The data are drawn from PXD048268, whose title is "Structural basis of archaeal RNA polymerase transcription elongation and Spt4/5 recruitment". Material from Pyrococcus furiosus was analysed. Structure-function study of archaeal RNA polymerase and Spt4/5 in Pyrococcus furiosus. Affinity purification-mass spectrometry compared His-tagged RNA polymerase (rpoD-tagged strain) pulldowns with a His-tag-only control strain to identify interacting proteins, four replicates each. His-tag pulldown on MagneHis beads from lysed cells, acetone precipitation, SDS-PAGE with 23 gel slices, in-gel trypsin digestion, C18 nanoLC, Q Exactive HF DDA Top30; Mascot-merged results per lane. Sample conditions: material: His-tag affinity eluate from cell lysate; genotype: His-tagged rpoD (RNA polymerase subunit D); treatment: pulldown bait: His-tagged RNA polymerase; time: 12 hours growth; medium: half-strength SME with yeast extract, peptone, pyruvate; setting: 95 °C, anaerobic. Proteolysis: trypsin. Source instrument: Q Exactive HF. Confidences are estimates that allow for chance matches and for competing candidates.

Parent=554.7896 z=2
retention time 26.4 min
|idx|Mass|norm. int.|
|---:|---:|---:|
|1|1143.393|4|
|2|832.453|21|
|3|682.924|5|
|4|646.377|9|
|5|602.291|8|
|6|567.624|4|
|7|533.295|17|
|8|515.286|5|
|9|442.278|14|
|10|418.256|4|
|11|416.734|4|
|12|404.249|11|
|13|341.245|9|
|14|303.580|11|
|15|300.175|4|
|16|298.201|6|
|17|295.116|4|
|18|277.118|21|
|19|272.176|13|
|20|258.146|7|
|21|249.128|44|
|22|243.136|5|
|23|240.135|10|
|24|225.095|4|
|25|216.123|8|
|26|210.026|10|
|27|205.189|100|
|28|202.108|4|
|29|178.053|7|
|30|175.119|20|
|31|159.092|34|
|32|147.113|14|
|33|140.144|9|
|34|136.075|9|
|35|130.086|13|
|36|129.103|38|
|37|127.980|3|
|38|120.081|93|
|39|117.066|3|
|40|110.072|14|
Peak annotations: 147.113 is y(1), 404.249 is y(3), 533.295 is y(4), 646.377 is y(5), 832.453 is y(6), 416.734 is y(6) 2+, 277.118 is b(2), 129.103 is y(1)-H2O, 130.086 is y(1)-NH3, 258.146 is y(2)-H2O, 515.286 is y(4)-H2O, 249.128 is a(2), 243.136 is internal IE, 120.081 is Imm-F, 159.092 is Imm-W
Sequence: FEWIEKEK
ID confidence: 0.99
Alternatives: nothing close
Formula: C53H77N11O15
Bond coverage: 5 of 7
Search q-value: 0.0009
Stretches of unproven order: F1-E2, K6-E7